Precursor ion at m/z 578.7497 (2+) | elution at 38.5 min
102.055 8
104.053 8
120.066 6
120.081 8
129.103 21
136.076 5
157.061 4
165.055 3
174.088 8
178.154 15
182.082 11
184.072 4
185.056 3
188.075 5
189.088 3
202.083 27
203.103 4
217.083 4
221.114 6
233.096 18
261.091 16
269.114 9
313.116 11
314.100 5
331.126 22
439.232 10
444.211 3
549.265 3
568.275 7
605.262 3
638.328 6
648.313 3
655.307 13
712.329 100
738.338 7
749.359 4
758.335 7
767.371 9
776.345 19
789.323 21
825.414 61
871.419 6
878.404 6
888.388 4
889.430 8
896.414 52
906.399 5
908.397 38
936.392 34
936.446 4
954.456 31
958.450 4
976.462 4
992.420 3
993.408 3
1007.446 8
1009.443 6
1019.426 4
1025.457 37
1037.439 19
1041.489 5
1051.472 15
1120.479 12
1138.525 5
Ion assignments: {"y1 +T": 120.066, "y2 +T": 221.114, "y5 +RNF": 638.328, "y6 +E": 767.371, "y7 +E": 896.414, "y8 +E": 1025.457, "b2 +ME": 261.091, "b6": 789.323, "b7 +F": 936.392, "b8 +T": 1037.439, "y1-H2O": 102.055, "y2-H2O": 203.103, "y6-H2O": 749.359, "y7-H2O": 878.404, "y8-H2O": 1007.446, "b8-H2O": 1019.426, "a2": 233.096, "a7": 908.397, "a8": 1009.443, "immonium M": 104.053, "immonium F": 120.081}
Potential peptides:
- MEEERNFTT (prob. 99%)
Chemical formula: C47H73N13O19S | Precursor error: -1.5 ppm | Intensity explained: 39% | Backbone bonds with an ion: 7 of 8 | From protein: Heat shock 70 kDa protein 4 (HSPA4, P34932) | Position in protein: 106-114 | Protein's organism: Homo sapiens | Order not fixed by the main ion series: R5-N6
Apparently also in the isolation window: NSELGSETRY/2 at m/z 578.27, with y1 182.082, b2 202.083, b3 331.126, y3 439.232, b4 444.211, y4 568.275, y5 655.307, y6 712.329, y7 825.414, y8 954.456, y9 1041.489

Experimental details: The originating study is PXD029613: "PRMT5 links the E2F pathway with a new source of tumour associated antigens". The sample was obtained from Homo sapiens. Recorded for this sample: strain: HCT116; material: colon cancer cells. No protease was used to prepare these peptides. MS instrument: Orbitrap Fusion Lumos.